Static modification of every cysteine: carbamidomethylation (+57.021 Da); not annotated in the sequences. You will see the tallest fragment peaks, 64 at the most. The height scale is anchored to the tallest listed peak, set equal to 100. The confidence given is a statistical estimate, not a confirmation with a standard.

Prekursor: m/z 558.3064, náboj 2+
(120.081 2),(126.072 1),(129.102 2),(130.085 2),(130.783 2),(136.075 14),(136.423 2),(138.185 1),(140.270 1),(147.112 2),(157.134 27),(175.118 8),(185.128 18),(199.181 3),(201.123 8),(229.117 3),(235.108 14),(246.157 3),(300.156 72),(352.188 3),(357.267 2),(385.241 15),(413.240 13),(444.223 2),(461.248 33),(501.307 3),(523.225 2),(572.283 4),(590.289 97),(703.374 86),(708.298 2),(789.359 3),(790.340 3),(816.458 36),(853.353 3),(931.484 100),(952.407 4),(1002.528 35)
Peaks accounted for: 175.118 = y1 | 246.157 = y2 | 461.248 = y4 | 590.289 = y5 | 703.374 = y6 | 352.188 = y6(2+) | 816.458 = y7 | 931.484 = y8 | 1002.528 = y9 | 185.128 = b2 | 300.156 = b3 | 413.240 = b4 | 444.223 = y4-17 | 572.283 = y5-18 | 157.134 = a2 | 201.123 = internal-DL-28 | 229.117 = internal-DL
Top hit: LADLIESQAR
Assignment confidence: 99%
Modified residues: none
Chemical formula: C47H82N14O17
Mass error: +0.0 ppm
Matched intensity: 87%
Cleavages seen: 8 of 9
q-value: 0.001
Organism: Trichoplusia ni
Neutral mass: 1114.598 Da

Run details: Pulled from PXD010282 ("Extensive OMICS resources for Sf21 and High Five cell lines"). Species listed for the study: Spodoptera frugiperda and Trichoplusia ni. Sample details: strain: High Five; material: cells; extract: tryptic peptides, high pH reversed-phase prefractionated; method: MaxQuant Andromeda peak list, HCD FTMS. Digestion enzyme: trypsin. Multiply charged fragments may be listed at their singly charged m/z, since the data were charge-deconvoluted.